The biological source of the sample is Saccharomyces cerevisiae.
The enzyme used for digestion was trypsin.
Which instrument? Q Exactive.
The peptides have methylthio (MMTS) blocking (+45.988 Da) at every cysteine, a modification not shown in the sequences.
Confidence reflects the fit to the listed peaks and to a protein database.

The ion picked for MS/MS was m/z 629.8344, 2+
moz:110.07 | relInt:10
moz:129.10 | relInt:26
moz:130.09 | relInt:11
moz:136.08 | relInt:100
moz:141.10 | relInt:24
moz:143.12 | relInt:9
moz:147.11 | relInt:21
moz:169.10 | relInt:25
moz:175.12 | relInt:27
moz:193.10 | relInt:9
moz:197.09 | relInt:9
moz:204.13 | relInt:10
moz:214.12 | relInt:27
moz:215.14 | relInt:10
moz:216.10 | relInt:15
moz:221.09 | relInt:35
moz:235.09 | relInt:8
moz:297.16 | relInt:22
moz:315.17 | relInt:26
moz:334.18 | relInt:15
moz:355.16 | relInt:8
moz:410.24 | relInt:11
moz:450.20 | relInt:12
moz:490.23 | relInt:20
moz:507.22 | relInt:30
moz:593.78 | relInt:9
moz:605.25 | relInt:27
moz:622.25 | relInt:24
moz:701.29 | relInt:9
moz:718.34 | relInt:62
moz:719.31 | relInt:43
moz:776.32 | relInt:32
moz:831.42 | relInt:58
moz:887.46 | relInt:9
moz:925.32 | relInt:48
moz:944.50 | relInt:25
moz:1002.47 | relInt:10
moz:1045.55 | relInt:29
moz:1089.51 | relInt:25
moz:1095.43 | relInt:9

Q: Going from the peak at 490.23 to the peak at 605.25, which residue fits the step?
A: The spacing comes out at 115.02. That corresponds to aspartate (D), residue mass 115.03.

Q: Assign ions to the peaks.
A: 175.12: y1 +R, 490.23: y4 +EAD, 605.25: y5 +D, 718.34: y6 +L, 831.42: y7 +I, 944.50: y8 +L, 1045.55: y9 +T, 214.12: b2 +VN, 315.17: b3 +T, 197.09: b2-NH3, 297.16: b3-H2O, 410.24: b4-H2O

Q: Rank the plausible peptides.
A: VNTLILDEADR (confident, 99%)

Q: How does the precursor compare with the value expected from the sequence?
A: The calculated m/z comes out at 629.8355, for an error of -1.8 ppm.

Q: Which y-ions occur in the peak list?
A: y1, y4, y5, y6, y7, y8 and y9.